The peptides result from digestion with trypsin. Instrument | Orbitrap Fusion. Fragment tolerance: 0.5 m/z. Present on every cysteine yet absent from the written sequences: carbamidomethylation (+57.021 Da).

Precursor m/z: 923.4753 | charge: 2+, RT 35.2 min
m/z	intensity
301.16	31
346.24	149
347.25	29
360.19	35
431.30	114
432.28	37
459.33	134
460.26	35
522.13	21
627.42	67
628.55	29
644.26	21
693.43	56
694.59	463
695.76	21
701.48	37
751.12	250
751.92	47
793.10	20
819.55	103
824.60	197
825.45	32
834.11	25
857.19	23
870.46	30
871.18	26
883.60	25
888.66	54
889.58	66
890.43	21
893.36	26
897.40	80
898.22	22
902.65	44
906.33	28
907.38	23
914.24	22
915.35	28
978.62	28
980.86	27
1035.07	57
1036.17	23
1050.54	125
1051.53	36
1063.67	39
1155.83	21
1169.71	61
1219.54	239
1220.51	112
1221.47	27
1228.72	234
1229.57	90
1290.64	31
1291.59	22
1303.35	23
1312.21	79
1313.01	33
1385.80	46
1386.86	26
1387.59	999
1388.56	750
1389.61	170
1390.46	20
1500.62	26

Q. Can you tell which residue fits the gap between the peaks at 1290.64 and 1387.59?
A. The interval measures 96.95 and matches proline (P), residue mass 97.05.

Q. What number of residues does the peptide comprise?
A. A total of 16 residues.

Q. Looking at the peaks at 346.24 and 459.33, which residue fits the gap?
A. The spacing comes out at 113.09. That corresponds to leucine or isoleucine (L/I), residue mass 113.08.

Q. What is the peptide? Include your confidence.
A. VVFLPAPTQLEETMDR 99%

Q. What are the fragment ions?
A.
522.13	y4
893.36	y7 +LEE
1219.54	y10 +PTQ
1290.64	y11 +A
1387.59	y12 +P
694.59	y12++
751.12	y13++ +L
824.60	y14++ +F
346.24	b3 +VVF
459.33	b4 +L
627.42	b6 +PA
431.30	a4
460.26	b4 13C
628.55	b6 13C
1220.51	y10 13C
1291.59	y11 13C
1388.56	y12 13C

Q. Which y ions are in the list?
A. y4, y7, y10, y11, y12, y13 and y14.

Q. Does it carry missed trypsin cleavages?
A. No site was missed.

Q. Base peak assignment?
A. m/z 1387.59: y12, the last 12 residues (PAPTQLEETMDR), charge 1+.

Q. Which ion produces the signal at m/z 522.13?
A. The annotation at m/z 522.13 is y4, which stands for the last 4 residues (TMDR), charge 1+.